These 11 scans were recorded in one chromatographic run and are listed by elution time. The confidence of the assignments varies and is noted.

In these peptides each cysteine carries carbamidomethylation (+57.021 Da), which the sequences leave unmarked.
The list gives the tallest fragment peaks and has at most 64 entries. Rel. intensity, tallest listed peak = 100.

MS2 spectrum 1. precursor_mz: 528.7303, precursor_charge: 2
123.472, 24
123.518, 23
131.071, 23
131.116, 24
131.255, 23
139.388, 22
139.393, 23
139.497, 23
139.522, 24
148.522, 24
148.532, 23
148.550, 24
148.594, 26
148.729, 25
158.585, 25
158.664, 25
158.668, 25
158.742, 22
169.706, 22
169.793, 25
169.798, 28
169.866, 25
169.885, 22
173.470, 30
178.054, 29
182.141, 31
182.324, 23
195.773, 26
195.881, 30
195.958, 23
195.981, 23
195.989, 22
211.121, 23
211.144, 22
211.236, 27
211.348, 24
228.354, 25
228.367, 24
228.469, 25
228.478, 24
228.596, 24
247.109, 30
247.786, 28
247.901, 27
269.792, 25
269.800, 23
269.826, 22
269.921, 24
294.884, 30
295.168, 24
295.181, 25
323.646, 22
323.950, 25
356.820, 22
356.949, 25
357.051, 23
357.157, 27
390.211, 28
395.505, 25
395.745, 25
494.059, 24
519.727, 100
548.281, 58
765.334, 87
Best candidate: QYGCGTGASR, low, 55%; else something else, low, 45%
Measured neutral mass: 1055.446 Da
Assigned peaks: 390.211 = y4; 548.281 = y6; 765.334 = y8; 519.727 = precursor-H2O 2+

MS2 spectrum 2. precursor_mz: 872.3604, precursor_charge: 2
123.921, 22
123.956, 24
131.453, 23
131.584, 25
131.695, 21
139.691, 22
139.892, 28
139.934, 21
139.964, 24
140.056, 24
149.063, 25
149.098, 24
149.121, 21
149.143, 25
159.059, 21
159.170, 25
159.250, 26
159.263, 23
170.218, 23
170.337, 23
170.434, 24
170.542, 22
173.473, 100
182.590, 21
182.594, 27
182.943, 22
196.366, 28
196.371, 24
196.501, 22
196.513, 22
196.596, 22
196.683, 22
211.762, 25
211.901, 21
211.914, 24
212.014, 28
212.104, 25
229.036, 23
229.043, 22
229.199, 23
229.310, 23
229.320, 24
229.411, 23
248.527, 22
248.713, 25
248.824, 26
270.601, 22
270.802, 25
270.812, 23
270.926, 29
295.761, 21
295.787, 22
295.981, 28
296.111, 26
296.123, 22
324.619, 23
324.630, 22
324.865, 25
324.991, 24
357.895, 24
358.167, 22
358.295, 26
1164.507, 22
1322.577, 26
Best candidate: GGFCSAEDADSEGKEGK, low, 60%; else something else, low, 40%
Measured neutral mass: 1742.706 Da
Assigned peaks: 1164.507 = y11; 1322.577 = y13

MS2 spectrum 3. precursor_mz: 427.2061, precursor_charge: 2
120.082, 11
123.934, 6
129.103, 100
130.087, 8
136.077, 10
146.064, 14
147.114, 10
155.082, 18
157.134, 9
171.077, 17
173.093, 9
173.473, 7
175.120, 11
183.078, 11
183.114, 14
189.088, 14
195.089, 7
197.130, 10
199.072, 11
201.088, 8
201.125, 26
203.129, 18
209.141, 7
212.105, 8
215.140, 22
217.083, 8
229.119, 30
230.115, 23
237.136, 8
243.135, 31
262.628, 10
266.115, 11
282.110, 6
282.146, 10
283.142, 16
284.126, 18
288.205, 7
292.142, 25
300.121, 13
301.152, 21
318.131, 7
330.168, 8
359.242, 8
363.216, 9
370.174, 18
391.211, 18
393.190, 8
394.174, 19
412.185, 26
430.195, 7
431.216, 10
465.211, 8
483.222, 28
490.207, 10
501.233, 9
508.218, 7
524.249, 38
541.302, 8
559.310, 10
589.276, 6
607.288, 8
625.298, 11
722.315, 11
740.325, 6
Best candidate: not identified
Measured neutral mass: 852.398 Da

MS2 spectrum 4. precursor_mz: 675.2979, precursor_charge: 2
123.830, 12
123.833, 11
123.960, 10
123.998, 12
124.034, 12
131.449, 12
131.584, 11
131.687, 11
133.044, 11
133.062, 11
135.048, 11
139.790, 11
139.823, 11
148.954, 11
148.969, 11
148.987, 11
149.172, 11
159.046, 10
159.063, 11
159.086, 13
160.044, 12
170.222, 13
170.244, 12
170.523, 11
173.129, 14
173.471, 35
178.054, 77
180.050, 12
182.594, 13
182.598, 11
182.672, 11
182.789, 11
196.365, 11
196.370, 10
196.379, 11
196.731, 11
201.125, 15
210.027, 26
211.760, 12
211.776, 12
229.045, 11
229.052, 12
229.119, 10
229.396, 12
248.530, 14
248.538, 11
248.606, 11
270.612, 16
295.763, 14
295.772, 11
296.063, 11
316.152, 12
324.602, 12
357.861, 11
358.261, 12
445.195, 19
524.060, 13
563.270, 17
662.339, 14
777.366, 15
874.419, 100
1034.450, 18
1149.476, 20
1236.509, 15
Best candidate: no confident match
Measured neutral mass: 1348.581 Da

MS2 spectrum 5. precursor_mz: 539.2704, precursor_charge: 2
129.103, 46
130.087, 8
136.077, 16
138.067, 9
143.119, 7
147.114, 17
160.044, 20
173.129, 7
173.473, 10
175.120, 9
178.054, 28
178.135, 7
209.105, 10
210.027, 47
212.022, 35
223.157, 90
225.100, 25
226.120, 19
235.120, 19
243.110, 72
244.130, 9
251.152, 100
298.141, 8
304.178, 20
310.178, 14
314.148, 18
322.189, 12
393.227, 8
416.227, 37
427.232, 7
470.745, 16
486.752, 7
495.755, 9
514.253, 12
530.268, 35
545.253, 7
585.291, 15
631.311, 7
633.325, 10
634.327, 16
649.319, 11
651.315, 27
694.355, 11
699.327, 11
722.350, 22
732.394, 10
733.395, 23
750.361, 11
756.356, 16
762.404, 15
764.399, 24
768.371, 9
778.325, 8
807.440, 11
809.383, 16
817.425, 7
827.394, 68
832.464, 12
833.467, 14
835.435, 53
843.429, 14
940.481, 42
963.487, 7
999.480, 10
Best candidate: HPGVDYVYK, medium, 65%; else something else, very low, 35%
Measured neutral mass: 1076.526 Da
Assigned peaks: 147.114 = y1; 310.178 = y2; 843.429 = y7; 940.481 = y8; 470.745 = y8 2+; 235.120 = b2; 768.371 = b7; 129.103 = y1-H2O; 130.087 = y1-NH3; 750.361 = b7-H2O; 530.268 = precursor-H2O 2+; 136.077 = imm(Y)

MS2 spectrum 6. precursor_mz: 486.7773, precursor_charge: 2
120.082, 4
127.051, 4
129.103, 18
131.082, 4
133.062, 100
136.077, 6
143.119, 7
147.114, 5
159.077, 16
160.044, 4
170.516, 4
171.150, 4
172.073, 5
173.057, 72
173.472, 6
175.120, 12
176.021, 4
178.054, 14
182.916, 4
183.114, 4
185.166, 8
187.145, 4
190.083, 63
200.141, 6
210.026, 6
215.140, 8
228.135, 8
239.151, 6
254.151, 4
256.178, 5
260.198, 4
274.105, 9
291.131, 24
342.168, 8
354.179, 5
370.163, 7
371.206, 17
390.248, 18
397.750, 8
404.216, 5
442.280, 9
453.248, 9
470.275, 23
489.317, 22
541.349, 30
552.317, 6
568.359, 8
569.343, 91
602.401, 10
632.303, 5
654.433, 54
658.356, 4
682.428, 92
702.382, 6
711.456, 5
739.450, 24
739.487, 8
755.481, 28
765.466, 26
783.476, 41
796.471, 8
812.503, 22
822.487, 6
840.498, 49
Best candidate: not identified
Measured neutral mass: 971.540 Da

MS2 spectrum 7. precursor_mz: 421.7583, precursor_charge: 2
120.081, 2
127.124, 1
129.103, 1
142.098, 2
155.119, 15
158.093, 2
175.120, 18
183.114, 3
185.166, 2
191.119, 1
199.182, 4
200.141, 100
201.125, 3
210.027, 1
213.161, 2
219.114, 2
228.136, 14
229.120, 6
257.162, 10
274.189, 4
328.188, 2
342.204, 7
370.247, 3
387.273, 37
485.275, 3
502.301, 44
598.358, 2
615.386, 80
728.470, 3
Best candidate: NLIVEVR, fairly high, 90%
PTMs: none | Calculated monoisotopic mass: 841.5022 Da | Precursor error: -0.1 ppm | Organism: Kuenenia stuttgartiensis | Measured neutral mass: 841.502 Da
Assigned peaks: 175.120 = y1; 274.189 = y2; 502.301 = y4; 615.386 = y5; 728.470 = y6; 228.136 = b2; 158.093 = y1-NH3; 257.162 = y2-NH3; 485.275 = y4-NH3; 598.358 = y5-NH3; 200.141 = a2; 185.166 = internal-IV-CO; 201.125 = internal-VE-CO; 213.161 = internal-IV; 229.120 = internal-VE; 328.188 = internal-VEV; 342.204 = internal-IVE

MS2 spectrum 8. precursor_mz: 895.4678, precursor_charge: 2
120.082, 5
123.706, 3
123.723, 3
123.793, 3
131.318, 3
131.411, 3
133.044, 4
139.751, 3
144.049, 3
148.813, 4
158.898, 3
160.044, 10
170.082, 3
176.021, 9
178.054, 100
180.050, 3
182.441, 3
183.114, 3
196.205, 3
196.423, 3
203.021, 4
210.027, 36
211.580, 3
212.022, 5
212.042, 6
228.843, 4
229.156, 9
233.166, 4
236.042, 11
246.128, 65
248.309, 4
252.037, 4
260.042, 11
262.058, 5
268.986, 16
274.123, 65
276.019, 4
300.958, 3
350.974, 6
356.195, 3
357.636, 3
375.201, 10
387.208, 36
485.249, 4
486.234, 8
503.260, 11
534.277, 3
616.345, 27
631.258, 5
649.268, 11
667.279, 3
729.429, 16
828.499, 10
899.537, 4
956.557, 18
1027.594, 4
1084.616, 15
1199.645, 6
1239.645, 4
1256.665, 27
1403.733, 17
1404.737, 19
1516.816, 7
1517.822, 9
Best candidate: unassigned
Measured neutral mass: 1788.921 Da

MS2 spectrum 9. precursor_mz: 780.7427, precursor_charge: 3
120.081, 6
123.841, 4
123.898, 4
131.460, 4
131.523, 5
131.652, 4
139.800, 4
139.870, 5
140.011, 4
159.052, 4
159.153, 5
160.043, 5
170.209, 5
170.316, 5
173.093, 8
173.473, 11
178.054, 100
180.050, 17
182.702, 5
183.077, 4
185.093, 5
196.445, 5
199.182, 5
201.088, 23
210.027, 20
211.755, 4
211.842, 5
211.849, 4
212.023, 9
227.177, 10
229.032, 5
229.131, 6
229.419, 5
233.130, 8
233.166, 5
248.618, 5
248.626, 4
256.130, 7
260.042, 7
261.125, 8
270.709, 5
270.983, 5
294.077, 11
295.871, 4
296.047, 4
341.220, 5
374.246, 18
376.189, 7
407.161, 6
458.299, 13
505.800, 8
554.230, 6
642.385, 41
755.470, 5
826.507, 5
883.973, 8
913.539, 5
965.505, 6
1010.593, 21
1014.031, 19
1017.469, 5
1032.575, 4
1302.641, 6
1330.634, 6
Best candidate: unknown
Measured neutral mass: 2339.206 Da

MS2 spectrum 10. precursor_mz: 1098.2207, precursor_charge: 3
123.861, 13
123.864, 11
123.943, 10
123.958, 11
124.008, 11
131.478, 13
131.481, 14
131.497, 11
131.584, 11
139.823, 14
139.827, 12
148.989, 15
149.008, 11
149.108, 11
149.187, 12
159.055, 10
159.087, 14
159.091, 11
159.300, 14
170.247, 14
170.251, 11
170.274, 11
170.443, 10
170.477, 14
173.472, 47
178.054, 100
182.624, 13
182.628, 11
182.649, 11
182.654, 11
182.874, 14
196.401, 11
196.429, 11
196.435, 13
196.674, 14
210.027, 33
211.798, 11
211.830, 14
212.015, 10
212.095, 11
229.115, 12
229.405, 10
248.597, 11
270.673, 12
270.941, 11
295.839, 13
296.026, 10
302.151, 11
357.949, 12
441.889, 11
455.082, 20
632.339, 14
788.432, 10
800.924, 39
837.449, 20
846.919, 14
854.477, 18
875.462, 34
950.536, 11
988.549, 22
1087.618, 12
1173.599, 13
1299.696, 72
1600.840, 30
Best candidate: KITGGQLAGTDMIENYPGFPDVISGVDLTQR, fairly high, 90%
PTMs: none | Calculated monoisotopic mass: 3291.6445 Da | Precursor error: -1.3 ppm | Organism: Kuenenia stuttgartiensis | Measured neutral mass: 3291.640 Da
Assigned peaks: 632.339 = y5; 788.432 = y7; 875.462 = y8; 988.549 = y9; 1087.618 = y10; 1299.696 = y12; 1600.840 = y15; 800.924 = y15 2+; 1173.599 = b12; 846.919 = b16 2+; 302.151 = internal-PGF

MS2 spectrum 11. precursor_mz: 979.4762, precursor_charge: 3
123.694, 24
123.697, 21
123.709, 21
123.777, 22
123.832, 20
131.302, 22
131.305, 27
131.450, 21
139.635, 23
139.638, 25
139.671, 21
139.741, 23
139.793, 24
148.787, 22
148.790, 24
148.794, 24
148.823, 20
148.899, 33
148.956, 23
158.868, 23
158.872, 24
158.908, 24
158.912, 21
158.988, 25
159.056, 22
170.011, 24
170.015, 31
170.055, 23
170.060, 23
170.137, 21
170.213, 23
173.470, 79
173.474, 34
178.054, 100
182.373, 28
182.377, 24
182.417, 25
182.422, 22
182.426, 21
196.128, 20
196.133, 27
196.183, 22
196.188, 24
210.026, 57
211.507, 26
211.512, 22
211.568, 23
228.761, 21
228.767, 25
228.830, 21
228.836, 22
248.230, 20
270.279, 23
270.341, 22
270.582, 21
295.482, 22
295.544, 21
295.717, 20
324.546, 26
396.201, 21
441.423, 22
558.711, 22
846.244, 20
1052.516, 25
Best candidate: no confident match
Measured neutral mass: 2935.407 Da

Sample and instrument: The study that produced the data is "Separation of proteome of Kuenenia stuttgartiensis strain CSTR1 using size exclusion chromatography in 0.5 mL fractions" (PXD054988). The sample is from Candidatus Kuenenia stuttgartensis. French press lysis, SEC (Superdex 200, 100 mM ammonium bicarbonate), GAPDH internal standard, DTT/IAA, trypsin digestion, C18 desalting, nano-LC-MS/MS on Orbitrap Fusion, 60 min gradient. Sample conditions: run type: fraction series; strain: CSTR1; material: cell extract; extract: size exclusion fraction F17 (0.5 mL); fraction: F17. Digestion was done with trypsin. The instrument in this experiment was Orbitrap Fusion; ions were fragmented by HCD.